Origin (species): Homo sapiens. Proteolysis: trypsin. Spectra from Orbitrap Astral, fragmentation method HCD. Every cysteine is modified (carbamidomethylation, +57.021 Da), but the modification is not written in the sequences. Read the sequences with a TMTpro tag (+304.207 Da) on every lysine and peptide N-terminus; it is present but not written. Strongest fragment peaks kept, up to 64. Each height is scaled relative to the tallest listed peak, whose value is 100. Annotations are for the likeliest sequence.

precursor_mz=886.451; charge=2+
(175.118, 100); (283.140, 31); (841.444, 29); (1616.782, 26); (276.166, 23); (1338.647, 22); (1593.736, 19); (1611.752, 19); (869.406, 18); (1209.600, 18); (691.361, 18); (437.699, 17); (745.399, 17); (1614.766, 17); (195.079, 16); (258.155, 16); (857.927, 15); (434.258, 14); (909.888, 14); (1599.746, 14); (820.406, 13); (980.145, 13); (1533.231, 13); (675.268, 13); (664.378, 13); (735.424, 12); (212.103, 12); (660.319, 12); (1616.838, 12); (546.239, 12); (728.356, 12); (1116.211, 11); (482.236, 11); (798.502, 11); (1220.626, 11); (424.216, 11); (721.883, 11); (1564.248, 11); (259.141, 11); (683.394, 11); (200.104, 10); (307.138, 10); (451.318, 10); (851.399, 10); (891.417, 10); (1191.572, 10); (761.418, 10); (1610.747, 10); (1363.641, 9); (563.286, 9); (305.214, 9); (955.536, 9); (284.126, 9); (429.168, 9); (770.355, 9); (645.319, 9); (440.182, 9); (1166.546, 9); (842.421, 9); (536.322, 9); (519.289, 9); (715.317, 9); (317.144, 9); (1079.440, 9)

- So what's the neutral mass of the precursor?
  That works out to 1770.887 Da: (m/z − 1.00728) × 2.

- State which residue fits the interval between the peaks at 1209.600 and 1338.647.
  The observed gap, 129.047, agrees with the residue mass of glutamate (E), 129.043.

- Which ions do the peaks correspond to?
  175.118 y1, 276.166 y2, 1338.647 y11, 1209.600 y10, 691.361 b3, 258.155 y2-H2O, 434.258 b1, 664.378 y5, 735.424 y6, 259.141 y2-NH3, 891.417 b5-H2O, 1191.572 y10-H2O, 305.214 intact tag, 536.322 y4, 519.289 y4-NH3

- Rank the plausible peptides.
  EEQMSQAQLFTR 99%

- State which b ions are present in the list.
  b1 and b3.

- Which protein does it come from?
  Acyl-coenzyme A thioesterase THEM4 (THEM4, Q5T1C6), residues 102 to 113.

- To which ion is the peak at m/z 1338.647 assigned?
  The peak at m/z 1338.647 belongs to y11, i.e. the last 11 residues (EQMSQAQLFTR), charge 1+.